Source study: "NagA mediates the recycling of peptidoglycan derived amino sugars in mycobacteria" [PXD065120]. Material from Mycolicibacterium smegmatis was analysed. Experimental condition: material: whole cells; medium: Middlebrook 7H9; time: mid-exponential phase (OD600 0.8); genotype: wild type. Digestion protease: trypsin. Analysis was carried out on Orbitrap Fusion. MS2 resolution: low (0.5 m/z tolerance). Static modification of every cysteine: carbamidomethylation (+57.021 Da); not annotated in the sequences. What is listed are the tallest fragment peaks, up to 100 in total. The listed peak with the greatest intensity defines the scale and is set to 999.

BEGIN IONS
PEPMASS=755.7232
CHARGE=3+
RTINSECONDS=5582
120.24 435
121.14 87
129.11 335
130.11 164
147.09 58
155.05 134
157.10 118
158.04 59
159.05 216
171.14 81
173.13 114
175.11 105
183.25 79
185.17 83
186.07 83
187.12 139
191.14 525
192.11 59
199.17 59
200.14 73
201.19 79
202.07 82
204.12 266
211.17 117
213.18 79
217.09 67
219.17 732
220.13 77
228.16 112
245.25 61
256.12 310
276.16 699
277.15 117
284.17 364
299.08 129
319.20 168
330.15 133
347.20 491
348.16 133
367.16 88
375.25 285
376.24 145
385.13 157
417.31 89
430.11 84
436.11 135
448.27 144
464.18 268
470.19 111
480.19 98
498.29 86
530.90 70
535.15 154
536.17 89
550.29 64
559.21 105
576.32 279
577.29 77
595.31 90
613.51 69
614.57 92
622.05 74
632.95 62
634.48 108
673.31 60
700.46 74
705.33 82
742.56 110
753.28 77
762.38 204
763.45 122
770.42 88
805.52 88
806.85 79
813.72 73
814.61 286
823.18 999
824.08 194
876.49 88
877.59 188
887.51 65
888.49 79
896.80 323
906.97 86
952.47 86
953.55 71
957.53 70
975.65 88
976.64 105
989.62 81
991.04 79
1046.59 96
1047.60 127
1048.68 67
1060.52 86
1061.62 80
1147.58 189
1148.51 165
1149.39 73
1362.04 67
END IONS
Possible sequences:
#1 FAGVVFPGETLSANIWKEDGK, 0.99
Mods: none | Chemical formula: C105H157N25O31 | Monoisotopic mass: 2264.1477 Da | Precursor error: +0.0 ppm | Intensity explained: 49% | Protein match: MaoC-like dehydratase (MSMEI_5782, I7FLM5)
Ion assignments:
823.18 y15++
219.17 b2
276.16 b3
191.14 a2
347.20 a4
120.24 imm. F
129.11 y1-H2O
896.80 y16++
375.25 b4
576.32 y5
204.12 y2
159.05 imm. W
762.38 y6
1147.58 y10
319.20 y3
1148.51 y10 iso1
448.27 y4
187.12 y2-NH3
763.45 y6 iso1
876.49 a9
1060.52 y9
989.62 y8
201.19 b2-H2O
577.29 y5 iso1
622.05 y11-H2O++
700.46 b7-H2O
530.90 y9++
147.09 y1